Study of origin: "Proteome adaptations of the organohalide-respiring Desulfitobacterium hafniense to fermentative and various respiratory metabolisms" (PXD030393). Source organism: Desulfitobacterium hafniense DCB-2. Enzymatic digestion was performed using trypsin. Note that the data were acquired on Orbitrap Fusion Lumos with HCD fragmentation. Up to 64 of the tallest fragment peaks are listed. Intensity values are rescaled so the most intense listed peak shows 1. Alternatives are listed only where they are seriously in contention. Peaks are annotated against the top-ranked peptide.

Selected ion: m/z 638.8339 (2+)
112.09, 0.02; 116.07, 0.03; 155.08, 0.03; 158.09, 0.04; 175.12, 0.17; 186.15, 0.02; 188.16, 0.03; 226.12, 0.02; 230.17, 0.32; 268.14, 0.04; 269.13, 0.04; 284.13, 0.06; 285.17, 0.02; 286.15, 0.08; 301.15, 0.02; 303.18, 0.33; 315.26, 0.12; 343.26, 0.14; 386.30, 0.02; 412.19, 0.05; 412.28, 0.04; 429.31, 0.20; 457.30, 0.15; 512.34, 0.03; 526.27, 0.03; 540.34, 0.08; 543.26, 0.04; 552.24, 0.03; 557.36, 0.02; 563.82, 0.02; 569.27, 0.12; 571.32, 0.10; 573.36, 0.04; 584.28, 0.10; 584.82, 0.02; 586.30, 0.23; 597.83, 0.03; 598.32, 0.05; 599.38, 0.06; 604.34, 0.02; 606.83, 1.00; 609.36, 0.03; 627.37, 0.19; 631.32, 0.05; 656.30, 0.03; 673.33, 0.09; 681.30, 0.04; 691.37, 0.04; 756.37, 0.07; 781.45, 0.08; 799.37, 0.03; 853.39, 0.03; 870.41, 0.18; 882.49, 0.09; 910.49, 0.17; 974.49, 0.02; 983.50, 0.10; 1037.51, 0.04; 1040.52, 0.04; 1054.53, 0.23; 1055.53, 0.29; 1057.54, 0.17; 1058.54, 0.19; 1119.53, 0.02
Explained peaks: {"175.12": "y1 +R", "303.18": "y2 +Q", "586.30": "y5 +PGE", "673.33": "y6 +S", "343.26": "b1 +[TMT6plex]-L", "457.30": "b2 +N", "604.34": "b3 +M[Oxidation]", "691.37": "b4 +S", "974.49": "b7 +PGE", "158.09": "y1-NH3", "285.17": "y2-H2O", "286.15": "y2-NH3", "569.27": "y5-NH3", "656.30": "y6-NH3", "756.37": "y7-CH4SO", "870.41": "y8-CH4SO", "540.34": "b3-CH4SO", "627.37": "b4-CH4SO", "781.45": "b6-CH4SO", "910.49": "b7-CH4SO", "315.26": "a1", "429.31": "a2", "606.83": "precursor-CH4SO(2+)", "284.13": "int PGE", "412.19": "int PGEQ", "112.09": "imm R-NH3", "230.17": "tag ion"}
Call: [TMT6plex]-LNM[Oxidation]SPGEQR
Assignment confidence: confident, 99%
Alternatives: n/a
Modified residues: a TMT 6/10/11-plex tag on the N-terminus and oxidation on M3 | Formula: C49[13C]4H90N15[15N]O18S | Mass error: +6.9 ppm | Share of listed intensity explained: 65% | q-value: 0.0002 | Protein: NAD-dependent epimerase/dehydratase (Dhaf_4183, B8FTU9) | Position in protein: 189-197 | Species: Desulfitobacterium hafniense